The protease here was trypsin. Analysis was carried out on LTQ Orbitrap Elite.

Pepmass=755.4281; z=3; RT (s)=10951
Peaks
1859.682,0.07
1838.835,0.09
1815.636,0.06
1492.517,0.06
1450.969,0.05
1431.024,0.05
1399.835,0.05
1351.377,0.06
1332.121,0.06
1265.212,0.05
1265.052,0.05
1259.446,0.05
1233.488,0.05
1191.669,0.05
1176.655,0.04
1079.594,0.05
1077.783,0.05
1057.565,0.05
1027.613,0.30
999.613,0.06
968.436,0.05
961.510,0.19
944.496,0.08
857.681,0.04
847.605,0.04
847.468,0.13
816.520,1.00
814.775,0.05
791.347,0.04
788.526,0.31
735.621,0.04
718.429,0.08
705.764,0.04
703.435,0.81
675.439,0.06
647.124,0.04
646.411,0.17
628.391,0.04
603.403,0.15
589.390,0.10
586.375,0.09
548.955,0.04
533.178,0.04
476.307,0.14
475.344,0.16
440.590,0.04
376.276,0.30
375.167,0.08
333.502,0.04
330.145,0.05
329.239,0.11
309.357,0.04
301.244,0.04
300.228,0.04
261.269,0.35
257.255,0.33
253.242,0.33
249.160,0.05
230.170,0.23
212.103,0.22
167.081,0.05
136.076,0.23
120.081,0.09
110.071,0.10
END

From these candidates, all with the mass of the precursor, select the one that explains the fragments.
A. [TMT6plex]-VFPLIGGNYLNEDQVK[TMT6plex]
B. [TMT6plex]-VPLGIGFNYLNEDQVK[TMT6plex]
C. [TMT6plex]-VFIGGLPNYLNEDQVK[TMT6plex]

C
Matched b and y ions by option: 9 for A, 8 for B and 13 for C.

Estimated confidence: 0.99
Explained peaks:
376.276  y1
475.344  y2
603.403  y3
718.429  y4
847.468  y5
961.510  y6
329.239  b1
476.307  b2
589.390  b3
646.411  b4
703.435  b5
816.520  b6
1027.613  b8
586.375  y3-NH3
944.496  y6-NH3
1057.565  y7-NH3
301.244  a1
675.439  a5
788.526  a6
999.613  a8
212.103  internal PN
375.167  internal PNY
120.081  imm. F
136.076  imm. Y
230.170  tag ion